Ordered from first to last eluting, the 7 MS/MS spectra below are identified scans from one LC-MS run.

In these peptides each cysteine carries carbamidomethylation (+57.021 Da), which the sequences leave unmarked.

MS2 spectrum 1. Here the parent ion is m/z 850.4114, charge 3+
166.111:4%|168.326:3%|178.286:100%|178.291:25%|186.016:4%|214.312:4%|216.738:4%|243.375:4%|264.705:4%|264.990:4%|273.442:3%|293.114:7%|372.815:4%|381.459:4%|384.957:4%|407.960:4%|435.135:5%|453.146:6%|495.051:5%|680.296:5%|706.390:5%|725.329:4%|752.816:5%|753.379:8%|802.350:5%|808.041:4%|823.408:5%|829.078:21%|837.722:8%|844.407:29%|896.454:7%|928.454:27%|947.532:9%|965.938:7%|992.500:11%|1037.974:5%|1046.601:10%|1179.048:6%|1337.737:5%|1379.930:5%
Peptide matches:
#1 EYCIKPM(ox)NCPGHVQIFNQGLK, probability 90%
Formula: C111H173N31O32S3
Species: Escherichia coli
Assigned peaks: 293.11 [b2], 435.14 [b3-H2O], 453.15 [b3], 706.39 [y6], 829.08 [precursor-CH4SO+++], 844.41 [precursor-H2O+++], 896.45 [y16-CH4SO++], 928.45 [y16++], 947.53 [y8], 992.50 [y17++], 1046.60 [y9], 1337.74 [y12]

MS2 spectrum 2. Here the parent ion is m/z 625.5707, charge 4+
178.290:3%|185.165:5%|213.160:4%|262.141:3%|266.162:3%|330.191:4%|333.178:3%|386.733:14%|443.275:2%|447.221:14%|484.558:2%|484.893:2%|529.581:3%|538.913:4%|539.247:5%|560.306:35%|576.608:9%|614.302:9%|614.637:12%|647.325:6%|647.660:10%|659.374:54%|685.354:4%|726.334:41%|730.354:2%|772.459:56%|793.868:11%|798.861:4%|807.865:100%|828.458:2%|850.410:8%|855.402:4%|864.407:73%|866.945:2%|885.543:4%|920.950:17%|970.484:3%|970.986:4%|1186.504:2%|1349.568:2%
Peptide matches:
#1 HKAEYTPHVDTGDYIIVLNADK, probability 90%
Formula: C112H171N29O36
Species: Escherichia coli
Assigned peaks: 185.17 [internal-IV-CO], 213.16 [internal-IV], 262.14 [y2], 266.16 [b2], 330.19 [y6++], 333.18 [y3], 386.73 [y7++], 443.28 [y8++], 447.22 [y4], 484.56 [b13+++], 484.89 [b13+++ isotope], 538.91 [b14+++], 539.25 [b14+++ isotope], 560.31 [y5], 576.61 [b15+++], 614.30 [b16+++], 614.64 [b16+++ isotope], 647.33 [b17+++], 647.66 [b17+++ isotope], 659.37 [y6], 726.33 [b13++], 730.35 [b6], 772.46 [y7], 798.86 [b14-H2O++], 807.87 [b14++], 855.40 [b15-H2O++], 864.41 [b15++], 885.54 [y8], 920.95 [b16++], 970.48 [b17++], 970.99 [b17++ isotope]

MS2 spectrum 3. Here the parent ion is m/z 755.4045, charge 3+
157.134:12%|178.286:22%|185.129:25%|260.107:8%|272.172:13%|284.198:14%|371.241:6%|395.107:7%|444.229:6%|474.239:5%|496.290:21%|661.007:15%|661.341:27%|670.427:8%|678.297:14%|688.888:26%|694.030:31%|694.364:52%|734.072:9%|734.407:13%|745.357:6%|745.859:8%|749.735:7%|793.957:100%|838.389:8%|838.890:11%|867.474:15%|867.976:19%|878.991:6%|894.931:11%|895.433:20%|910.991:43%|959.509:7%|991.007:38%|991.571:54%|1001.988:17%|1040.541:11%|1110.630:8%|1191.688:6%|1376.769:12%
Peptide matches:
#1 LAVCSM(ox)PIGQSLPSHSVIVPR, probability 99%
Formula: C98H166N28O29S2
Species: Escherichia coli
Assigned peaks: 157.13 [a2], 185.13 [b2], 260.11 [internal-VC], 272.17 [y2], 284.20 [b3], 371.24 [y3], 395.11 [internal-CSM(ox)], 444.23 [b4], 496.29 [y9++], 661.01 [y18+++], 661.34 [y18+++ isotope], 670.43 [y6], 678.30 [b6], 688.89 [y13++], 694.03 [y19+++], 694.36 [y19+++ isotope], 734.07 [precursor-CH4SO+++], 734.41 [precursor-CH4SO+++ isotope], 749.74 [precursor-NH3+++], 793.96 [y15++], 867.47 [y16++], 867.98 [y16++ isotope], 878.99 [y17-CH4SO++], 910.99 [y17++], 991.01 [y18++], 991.57 [y9], 1040.54 [y19++], 1191.69 [y11], 1376.77 [y13]

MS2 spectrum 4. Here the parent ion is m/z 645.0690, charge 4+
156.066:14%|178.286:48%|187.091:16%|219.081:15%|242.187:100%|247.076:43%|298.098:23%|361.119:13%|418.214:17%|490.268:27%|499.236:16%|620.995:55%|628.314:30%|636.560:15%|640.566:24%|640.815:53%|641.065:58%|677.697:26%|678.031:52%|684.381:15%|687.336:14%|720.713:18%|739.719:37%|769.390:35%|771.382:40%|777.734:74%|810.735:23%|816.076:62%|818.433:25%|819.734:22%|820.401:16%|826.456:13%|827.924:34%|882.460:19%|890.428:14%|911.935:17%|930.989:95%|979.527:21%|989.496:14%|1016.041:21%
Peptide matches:
#1 MDNGEGLPQYIKDHPIYYAGPAK, probability 90%
Formula: C117H173N29O35S
Species: Escherichia coli
Assigned peaks: 219.08 [a2], 242.19 [internal-IK], 247.08 [b2], 361.12 [b3], 490.27 [y9++], 621.00 [y16+++], 640.57 [precursor-H2O++++], 640.82 [precursor-NH3++++], 641.07 [precursor-NH3++++ isotope], 677.70 [y18+++], 678.03 [y18+++ isotope], 720.71 [y19+++], 739.72 [y20+++], 769.39 [y7], 777.73 [y21+++], 816.08 [y22+++], 818.43 [y14++], 930.99 [y16++], 979.53 [y9], 1016.04 [y18++]

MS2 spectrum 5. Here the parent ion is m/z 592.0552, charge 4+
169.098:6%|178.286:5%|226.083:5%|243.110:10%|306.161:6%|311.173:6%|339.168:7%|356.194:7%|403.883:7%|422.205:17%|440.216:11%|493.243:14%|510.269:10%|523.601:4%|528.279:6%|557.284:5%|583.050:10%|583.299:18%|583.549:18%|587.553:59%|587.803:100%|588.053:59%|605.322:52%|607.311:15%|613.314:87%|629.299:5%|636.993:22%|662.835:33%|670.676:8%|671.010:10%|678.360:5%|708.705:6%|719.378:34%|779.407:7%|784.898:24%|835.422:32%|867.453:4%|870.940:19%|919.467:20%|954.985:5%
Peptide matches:
#1 QNLTAPATMIDWRPVVHEMR, probability 99%
Formula: C103H165N31O29S2
Species: Escherichia coli
Assigned peaks: 169.10 [internal-AP], 226.08 [b2-NH3], 243.11 [b2], 306.16 [y2], 339.17 [b3-NH3], 356.19 [b3], 403.88 [y9+++], 440.22 [b4-NH3], 510.27 [b5-H2O], 523.60 [y12+++], 528.28 [b5], 557.28 [y13+++], 587.55 [precursor-H2O++++], 587.80 [precursor-NH3++++], 588.05 [precursor-NH3++++ isotope], 605.32 [y9++], 613.31 [y15+++], 629.30 [internal-PATMID], 636.99 [y16+++], 662.84 [y10++], 670.68 [y17+++], 671.01 [y17+++ isotope], 678.36 [b7-H2O], 719.38 [y11++], 779.41 [b8-H2O], 784.90 [y12++], 835.42 [y13++], 867.45 [y7], 870.94 [y14++], 919.47 [y15++], 954.99 [y16++]

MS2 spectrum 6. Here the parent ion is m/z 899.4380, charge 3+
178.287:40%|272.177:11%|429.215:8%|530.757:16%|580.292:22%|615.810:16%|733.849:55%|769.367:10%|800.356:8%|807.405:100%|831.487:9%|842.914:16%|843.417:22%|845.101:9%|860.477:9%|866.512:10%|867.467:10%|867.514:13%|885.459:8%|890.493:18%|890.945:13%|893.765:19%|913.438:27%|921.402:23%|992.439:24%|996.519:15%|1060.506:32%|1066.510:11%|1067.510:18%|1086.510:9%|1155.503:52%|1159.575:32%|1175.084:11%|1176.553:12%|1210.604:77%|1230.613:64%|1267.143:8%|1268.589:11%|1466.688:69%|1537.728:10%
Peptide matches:
#1 AFGAMHNAIFVAPTLYAYDFYADK, probability 90%
Formula: C129H178N28O34S
Species: Escherichia coli
Assigned peaks: 530.76 [b10++], 580.29 [b11++], 615.81 [b12++], 733.85 [y12++], 769.37 [y13++], 800.36 [b8], 893.77 [precursor-NH3+++], 913.44 [b9], 921.40 [y7], 992.44 [y8], 1060.51 [b10], 1155.50 [y9], 1159.58 [b11], 1230.61 [b12], 1268.59 [y10], 1466.69 [y12], 1537.73 [y13]

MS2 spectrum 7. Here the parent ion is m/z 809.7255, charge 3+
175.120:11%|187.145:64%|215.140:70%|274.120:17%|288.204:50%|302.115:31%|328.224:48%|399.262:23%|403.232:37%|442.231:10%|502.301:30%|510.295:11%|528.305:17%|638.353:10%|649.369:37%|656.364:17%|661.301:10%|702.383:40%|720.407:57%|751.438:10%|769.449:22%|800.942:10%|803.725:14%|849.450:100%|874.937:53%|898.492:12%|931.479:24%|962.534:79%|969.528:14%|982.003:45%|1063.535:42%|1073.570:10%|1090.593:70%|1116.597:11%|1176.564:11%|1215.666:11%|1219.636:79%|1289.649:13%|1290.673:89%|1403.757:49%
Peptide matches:
#1 DWYTLMNTIINGSASEADAARK, probability 90%
Formula: C104H163N29O36S
Species: Escherichia coli
Assigned peaks: 274.12 [a2], 302.12 [b2], 661.30 [b5-H2O], 803.73 [precursor-H2O+++], 874.94 [y17++], 931.48 [y18++], 982.00 [y19++], 1063.54 [y20++], 1176.56 [y12], 1289.65 [y13]

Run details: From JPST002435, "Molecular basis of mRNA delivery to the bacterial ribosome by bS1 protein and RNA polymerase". This sample is of Escherichia coli origin. Sample details: fraction: peptide SEC fraction 8. Cleavage enzyme: trypsin. Tandem mass spectra were obtained on Orbitrap Fusion Lumos by means of HCD fragmentation.